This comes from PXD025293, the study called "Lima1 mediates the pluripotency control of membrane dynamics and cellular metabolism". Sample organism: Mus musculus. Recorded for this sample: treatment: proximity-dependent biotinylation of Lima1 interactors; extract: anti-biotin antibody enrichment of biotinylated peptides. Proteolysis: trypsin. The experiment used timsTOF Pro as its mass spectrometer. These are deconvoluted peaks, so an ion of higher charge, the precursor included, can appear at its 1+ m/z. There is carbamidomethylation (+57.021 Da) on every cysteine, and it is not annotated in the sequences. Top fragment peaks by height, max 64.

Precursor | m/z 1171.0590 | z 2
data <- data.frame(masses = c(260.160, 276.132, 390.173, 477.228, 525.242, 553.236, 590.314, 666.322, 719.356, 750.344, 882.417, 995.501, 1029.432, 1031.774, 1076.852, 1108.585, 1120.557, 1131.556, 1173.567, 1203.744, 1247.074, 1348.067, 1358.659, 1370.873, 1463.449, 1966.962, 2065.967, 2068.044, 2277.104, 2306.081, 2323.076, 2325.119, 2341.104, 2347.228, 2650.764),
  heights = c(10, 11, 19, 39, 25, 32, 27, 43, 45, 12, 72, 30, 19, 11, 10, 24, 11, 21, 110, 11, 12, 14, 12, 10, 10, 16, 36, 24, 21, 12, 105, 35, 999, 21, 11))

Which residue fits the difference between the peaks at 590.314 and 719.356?
Spacing 129.042 -> glutamate (E), residue mass 129.043.

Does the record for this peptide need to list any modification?
Yes (oxidation on M7).

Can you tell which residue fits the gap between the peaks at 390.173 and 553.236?
The spacing comes out at 163.063. That corresponds to tyrosine (Y), residue mass 163.063.

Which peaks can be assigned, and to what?
477.23 (y_5) | 590.31 (y_6 +L) | 719.36 (y_7 +E) | 882.42 (y_8 +Y) | 995.50 (y_9 +L) | 1108.59 (y_10 +L) | 2065.97 (y_18) | 276.13 (b_2 +FQ) | 390.17 (b_3 +N) | 553.24 (b_4 +Y) | 666.32 (b_5 +L) | 1029.43 (b_8 +TM[Oxidation]D) | 750.34 (b_6-NH3) | 525.24 (a_4) | 2341.10 (prec)

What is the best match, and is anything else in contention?
FQNYLTM[Oxidation]DGFLLYELGDTGK
Match confidence: firm

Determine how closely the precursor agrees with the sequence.
A theoretical m/z of 1171.0565 puts the error at +2.2 ppm.

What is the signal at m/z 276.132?
At m/z 276.132 the ion is b_2, which denotes the first 2 residues (FQ), charge 1+.

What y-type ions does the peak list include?
y5, y6, y7, y8, y9, y10 and y18.